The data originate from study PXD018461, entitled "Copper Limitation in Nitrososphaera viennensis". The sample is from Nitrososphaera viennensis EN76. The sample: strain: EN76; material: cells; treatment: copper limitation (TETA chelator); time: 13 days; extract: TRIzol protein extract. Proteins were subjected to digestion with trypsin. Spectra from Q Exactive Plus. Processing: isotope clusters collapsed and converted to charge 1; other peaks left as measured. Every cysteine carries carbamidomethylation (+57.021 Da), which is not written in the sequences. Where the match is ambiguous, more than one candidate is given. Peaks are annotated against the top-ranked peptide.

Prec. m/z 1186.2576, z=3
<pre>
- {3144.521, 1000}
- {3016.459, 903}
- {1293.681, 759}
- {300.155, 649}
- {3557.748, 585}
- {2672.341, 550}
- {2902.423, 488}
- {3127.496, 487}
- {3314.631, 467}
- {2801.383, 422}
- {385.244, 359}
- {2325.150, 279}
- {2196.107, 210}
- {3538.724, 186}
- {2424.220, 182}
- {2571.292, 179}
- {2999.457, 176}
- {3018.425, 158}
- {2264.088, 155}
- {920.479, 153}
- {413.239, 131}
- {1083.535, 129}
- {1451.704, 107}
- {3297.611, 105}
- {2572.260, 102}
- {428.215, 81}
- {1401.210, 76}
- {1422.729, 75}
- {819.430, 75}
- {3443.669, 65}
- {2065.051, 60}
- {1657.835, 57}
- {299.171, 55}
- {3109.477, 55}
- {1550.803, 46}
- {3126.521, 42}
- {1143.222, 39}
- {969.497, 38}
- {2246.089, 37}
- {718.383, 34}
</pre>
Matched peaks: 718.383 y7; 819.430 y8 +T; 920.479 y9 +T; 1083.535 y10 +Y; 1293.681 y12 +PL; 1422.729 y13 +E; 1550.803 y14 +K; 2065.051 y18; 2196.107 y19 +M; 2325.150 y20 +E; 2424.220 y21 +V; 2571.292 y22 +F; 2672.341 y23 +T; 2801.383 y24 +E; 2902.423 y25 +T; 1451.704 y25^2+; 3016.459 y26 +N; 3144.521 y27 +Q; 3314.631 y29 +GI; 1657.835 y29^2+; 3443.669 y30 +E; 300.155 b3 +IEG; 413.239 b4 +I; 2264.088 b19; 2999.457 y26-17; 3126.521 y27-18; 3127.496 y27-17; 3297.611 y29-17; 2246.089 b19-18; 385.244 a4; 299.171 int(GIQ); 428.215 int(EGIQ)
Possible identities:
  IEGIQNTETFVEMQRTEKEPLYTTQSAGISR, 99%
Mods: none; Formula: C152H246N42O54S; Theoretical neutral mass: 3555.7515 Da; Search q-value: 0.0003; Organism: Nitrososphaera viennensis; Measured neutral mass: 3555.751 Da; Residues the ladder does not order: Q14-E17, P20-L21, Q25-R31